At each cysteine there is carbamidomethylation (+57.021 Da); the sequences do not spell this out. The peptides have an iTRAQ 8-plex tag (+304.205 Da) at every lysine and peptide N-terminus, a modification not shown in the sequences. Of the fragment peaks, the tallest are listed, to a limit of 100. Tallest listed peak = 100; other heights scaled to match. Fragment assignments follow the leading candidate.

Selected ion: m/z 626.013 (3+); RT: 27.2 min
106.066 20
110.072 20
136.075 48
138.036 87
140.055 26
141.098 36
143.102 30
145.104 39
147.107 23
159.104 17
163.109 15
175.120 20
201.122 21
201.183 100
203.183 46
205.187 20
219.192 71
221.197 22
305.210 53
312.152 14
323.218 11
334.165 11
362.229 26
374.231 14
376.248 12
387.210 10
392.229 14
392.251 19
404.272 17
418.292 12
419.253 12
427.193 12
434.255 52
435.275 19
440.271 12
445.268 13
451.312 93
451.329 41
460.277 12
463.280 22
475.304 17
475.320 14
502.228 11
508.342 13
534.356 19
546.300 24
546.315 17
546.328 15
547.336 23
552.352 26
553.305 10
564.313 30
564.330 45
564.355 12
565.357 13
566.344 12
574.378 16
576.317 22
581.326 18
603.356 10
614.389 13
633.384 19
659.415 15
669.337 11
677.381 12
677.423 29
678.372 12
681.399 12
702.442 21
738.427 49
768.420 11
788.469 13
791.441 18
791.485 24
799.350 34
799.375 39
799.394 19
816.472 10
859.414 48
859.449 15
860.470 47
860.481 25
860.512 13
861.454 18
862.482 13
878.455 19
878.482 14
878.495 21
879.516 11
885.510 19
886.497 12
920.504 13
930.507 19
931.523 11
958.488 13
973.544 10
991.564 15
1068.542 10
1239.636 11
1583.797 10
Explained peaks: 451.312 = y1; 681.399 = y3; 738.427 = y4; 885.510 = y5; 392.251 = b1; 463.280 = b2; 564.330 = b3; 677.423 = b4; 878.482 = b6; 991.564 = b7; 534.356 = y2-H2O; 434.255 = y5-H2O(2+); 445.268 = b2-H2O; 546.315 = b3-H2O; 659.415 = b4-H2O; 860.481 = b6-H2O; 861.454 = b6-NH3; 973.544 = b7-H2O; 305.210 = cleaved tag
Peptide candidates:
1. SATINSIFGETK | 0.99
Modified residues: only the fixed ones
Matched intensity: 24%
Residues the ladder does not order: N5-S6, E10-T11

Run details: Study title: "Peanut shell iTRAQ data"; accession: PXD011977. Sampled organism(s): Arachis hypogaea. Sample conditions: run type: fraction series; material: shell; extract: high-pH reversed-phase peptide fraction; itraq channels: mixed treatment conditions. The digesting enzyme was trypsin. Run on TripleTOF 5600.